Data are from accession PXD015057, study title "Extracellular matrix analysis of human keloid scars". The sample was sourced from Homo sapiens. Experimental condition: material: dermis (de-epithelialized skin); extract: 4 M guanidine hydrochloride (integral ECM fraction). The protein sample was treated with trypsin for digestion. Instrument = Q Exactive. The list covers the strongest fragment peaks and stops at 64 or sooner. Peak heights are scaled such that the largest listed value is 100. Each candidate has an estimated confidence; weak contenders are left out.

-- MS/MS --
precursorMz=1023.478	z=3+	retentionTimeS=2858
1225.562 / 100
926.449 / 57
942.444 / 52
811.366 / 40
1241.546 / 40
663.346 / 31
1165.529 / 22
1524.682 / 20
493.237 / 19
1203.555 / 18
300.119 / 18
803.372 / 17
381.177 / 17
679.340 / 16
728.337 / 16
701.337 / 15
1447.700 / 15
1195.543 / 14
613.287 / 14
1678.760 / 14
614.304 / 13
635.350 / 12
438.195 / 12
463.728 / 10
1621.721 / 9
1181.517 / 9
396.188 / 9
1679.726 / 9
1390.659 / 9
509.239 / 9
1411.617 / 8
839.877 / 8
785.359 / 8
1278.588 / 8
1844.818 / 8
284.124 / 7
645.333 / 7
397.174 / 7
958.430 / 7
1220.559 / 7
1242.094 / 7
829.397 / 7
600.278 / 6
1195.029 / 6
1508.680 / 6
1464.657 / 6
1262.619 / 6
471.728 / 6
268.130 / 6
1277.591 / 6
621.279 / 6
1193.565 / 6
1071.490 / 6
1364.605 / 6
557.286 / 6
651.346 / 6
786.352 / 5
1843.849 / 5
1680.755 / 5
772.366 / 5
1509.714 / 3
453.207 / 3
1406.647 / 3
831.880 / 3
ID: GLP(ox)GPPGAP(ox)GPQGFQGPP(ox)GEPGEP(ox)GASGPMGPR (doubtful); or GLPGPP(ox)GAP(ox)GPQGFQGPP(ox)GEPGEP(ox)GASGPMGPR (doubtful)
Too few site-determining ions to place the modification firmly.
Fragment matches, assuming the first: 557.286 -> y5; 614.304 -> y6; 701.337 -> y7; 772.366 -> y8; 829.397 -> y9; 942.444 -> y10; 471.728 -> y10^2+; 1071.490 -> y11; 1225.562 -> y13; 613.287 -> y13^2+; 1411.617 -> y15; 1524.682 -> y16; 1621.721 -> y17; 811.366 -> y17^2+; 1678.760 -> y18; 839.877 -> y18^2+; 1203.555 -> y25^2+; 1364.605 -> y29^2+; 663.346 -> b8; 1262.619 -> b14; 1390.659 -> b15; 1447.700 -> b16; 1843.849 -> b20; 1195.029 -> y25-NH3^2+; 645.333 -> b8-H2O; 635.350 -> a8; 268.130 -> internal-P(ox)GP; 284.124 -> internal-GEP; 300.119 -> internal-P(ox)GE; 396.188 -> internal-P(ox)GPQ; 397.174 -> internal-PP(ox)GE; 453.207 -> internal-P(ox)GPQG; 493.237 -> internal-P(ox)GPPGA; 600.278 -> internal-P(ox)GPQGF